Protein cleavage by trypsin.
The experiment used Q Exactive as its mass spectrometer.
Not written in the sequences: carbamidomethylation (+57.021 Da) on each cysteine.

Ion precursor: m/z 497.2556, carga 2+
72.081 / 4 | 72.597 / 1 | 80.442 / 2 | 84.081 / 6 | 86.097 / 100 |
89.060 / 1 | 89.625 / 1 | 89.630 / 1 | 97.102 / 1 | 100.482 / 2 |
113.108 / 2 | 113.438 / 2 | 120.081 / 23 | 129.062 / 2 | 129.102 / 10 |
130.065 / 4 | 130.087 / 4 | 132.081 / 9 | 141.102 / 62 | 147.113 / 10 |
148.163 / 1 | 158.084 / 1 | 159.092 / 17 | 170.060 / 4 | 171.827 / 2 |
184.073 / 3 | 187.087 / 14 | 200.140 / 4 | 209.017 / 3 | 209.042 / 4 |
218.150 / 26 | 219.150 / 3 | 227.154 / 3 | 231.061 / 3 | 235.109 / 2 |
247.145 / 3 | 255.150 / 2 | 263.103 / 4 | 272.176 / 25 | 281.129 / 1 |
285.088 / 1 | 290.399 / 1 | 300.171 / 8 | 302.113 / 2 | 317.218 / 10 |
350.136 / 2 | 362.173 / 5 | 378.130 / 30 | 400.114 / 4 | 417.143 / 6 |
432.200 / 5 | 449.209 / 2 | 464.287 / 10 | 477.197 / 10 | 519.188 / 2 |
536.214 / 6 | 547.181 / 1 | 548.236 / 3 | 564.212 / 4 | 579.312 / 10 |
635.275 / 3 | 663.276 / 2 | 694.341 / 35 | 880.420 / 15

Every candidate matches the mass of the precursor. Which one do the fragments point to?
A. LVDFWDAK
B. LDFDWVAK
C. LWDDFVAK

LWDDFVAK (C). Matched b and y ion counts: 3 for A, 4 for B and 8 for C.

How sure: 99%
Fragment ions:
86.10  immonium L/I
694.34  y6
378.13  int DDF
218.15  y2
272.18  a2
120.08  immonium F
159.09  immonium W
880.42  y7
477.20  int DDFV
317.22  y3
464.29  y4
129.10  y1-H2O
147.11  y1
579.31  y5
300.17  b2
417.14  int WDD
84.08  immonium K-NH3
432.20  y7-NH3++
362.17  int DFV
564.21  int WDDF
72.08  immonium V
263.10  int DF
130.09  y1-NH3
200.14  y2-H2O
231.06  int DD
247.15  int FV
219.15  int FV-CO
235.11  int DF-CO
302.11  int WD